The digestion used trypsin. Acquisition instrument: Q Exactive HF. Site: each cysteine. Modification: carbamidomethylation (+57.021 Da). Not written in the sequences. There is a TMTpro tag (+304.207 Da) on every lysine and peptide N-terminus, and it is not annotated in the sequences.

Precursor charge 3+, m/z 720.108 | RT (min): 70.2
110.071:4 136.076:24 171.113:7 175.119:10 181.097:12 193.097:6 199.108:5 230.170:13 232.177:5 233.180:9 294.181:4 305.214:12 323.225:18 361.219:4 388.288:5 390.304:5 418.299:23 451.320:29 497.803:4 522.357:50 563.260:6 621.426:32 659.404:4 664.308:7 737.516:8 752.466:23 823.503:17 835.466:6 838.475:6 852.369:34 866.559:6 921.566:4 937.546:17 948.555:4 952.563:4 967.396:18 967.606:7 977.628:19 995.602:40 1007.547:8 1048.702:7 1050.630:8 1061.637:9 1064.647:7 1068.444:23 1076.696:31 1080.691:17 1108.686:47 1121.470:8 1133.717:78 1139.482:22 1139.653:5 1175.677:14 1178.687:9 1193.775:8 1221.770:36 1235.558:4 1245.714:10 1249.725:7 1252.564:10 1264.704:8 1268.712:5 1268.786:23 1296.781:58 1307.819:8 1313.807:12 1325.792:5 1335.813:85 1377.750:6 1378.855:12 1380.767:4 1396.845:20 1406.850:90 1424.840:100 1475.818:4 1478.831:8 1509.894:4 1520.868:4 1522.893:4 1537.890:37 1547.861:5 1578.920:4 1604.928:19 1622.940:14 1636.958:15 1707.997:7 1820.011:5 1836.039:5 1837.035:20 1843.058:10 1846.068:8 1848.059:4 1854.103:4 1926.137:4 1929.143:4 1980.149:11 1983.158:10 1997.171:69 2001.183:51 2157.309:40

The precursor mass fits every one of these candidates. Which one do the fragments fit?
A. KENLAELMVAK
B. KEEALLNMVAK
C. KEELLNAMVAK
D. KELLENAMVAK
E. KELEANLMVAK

C
Totals of matched b and y ions: 11 for A, 11 for B, 17 for C, 14 for D and 12 for E.

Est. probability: 0.99
Marked peaks:
intact tag 305.214
y1 451.320
y2 522.357
y3 621.426
b6-H2O(2+) 659.404
b1 737.516
y4 752.466
y5 823.503
b2 866.559
y6 937.546
a3 967.606
b3 995.602
y7 1050.630
a4 1080.691
b4 1108.686
a5 1193.775
b5 1221.770
a6 1307.819
b6 1335.813
a7 1378.855
b7 1406.850
a8 1509.894
b8-NH3 1520.868
b8 1537.890
b9 1636.958
b10 1707.997